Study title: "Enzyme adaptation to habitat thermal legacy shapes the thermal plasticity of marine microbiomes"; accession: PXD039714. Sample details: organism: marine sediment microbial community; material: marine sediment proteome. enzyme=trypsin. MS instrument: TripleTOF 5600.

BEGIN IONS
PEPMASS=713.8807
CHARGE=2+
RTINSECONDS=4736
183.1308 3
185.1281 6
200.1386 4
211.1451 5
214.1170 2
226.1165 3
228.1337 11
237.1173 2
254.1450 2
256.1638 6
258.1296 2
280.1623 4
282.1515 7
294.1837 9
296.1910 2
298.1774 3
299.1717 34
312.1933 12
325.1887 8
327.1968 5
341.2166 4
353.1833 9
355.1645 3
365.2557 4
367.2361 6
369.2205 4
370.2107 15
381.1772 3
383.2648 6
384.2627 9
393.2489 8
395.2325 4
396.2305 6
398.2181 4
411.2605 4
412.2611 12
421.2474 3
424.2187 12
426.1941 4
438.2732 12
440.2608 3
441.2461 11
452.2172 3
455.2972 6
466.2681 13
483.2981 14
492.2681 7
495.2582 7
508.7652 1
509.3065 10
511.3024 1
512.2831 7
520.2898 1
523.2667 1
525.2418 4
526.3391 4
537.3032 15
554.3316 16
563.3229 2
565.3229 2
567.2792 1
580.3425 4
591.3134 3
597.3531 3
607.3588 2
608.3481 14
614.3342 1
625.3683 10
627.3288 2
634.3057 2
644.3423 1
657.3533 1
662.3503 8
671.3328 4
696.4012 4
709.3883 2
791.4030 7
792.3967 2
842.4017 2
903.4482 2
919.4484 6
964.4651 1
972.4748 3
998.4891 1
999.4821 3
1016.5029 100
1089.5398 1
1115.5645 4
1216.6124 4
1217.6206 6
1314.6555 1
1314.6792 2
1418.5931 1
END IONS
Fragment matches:
- 591.31: y5+
- 662.35: y6+ +A
- 791.40: y7+ +E
- 919.45: y8+ +Q
- 1016.50: y9+ +P
- 1115.56: y10+ +V
- 1216.61: y11+ +T
- 211.15: b2+ +LP
- 312.19: b3+ +T
- 411.26: b4+ +V
- 644.34: y6-H2O+
- 998.49: y9-H2O+
- 999.48: y9-NH3+
- 294.18: b3-H2O+
- 393.25: b4-H2O+
- 383.26: a4+
- 298.18: int. PTV
- 325.19: int. VPQ
- 355.16: int. PQE
- 395.23: int. PTVP
Possible peptides:
  LPTVPQEAVSTER: 99%
Chemical formula: C61H103N17O22
Monoisotopic mass: 1425.7464 Da
Precursor error: +0.3 ppm
Backbone bonds with an ion: 7 of 12
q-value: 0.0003